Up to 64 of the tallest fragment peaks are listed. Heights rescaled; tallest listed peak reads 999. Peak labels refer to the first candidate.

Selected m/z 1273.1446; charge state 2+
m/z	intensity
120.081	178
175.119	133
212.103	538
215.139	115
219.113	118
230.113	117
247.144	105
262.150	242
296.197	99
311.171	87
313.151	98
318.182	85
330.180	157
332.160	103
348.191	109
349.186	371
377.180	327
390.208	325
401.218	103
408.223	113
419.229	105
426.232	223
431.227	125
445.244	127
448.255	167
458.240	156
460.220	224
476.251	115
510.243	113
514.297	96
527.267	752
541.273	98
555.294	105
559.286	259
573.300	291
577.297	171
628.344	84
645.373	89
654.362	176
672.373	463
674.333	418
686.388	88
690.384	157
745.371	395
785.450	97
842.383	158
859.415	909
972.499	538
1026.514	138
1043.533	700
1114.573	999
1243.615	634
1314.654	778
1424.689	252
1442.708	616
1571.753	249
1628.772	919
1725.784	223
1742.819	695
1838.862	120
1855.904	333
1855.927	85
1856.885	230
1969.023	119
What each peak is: 175.12 [y1]; 262.15 [y2]; 390.21 [y3]; 527.27 [y4]; 674.33 [y5]; 745.37 [y6]; 859.42 [y7]; 972.50 [y8]; 1043.53 [y9]; 1114.57 [y10]; 1243.62 [y11]; 1314.65 [y12]; 1442.71 [y13]; 1571.75 [y14]; 1628.77 [y15]; 1742.82 [y16]; 1855.90 [y17]; 230.11 [b3]; 377.18 [b4]; 476.25 [b5]; 577.30 [b6]; 690.38 [b7]; 510.24 [y4-NH3]; 842.38 [y7-NH3]; 1026.51 [y9-NH3]; 1424.69 [y13-H2O]; 1725.78 [y16-NH3]; 1838.86 [y17-NH3]; 212.10 [b3-H2O]; 458.24 [b5-H2O]; 559.29 [b6-H2O]; 672.37 [b7-H2O]; 785.45 [b8-H2O]; 349.19 [a4]; 448.26 [a5]; 215.14 [int(TL)]; 219.11 [int(AF)]; 247.14 [int(FV)]; 318.18 [int(AFV)]; 330.18 [int(FVT-H2O)]; 348.19 [int(FVT)]; 419.23 [int(TAFV)]; 120.08 [immonium F]
Suggested sequence: GTAFVTLLNGEQAEAAINAFHQSR, 99%
Calculated mass: 2544.2721 Da
Precursor mass error: +1.0 ppm
Explained intensity: 84%
Neutral mass: 2544.275 Da

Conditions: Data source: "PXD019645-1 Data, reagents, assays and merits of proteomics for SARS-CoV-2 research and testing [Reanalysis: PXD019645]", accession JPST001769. Proteins were digested with trypsin. Analysis was carried out on Orbitrap Fusion Lumos.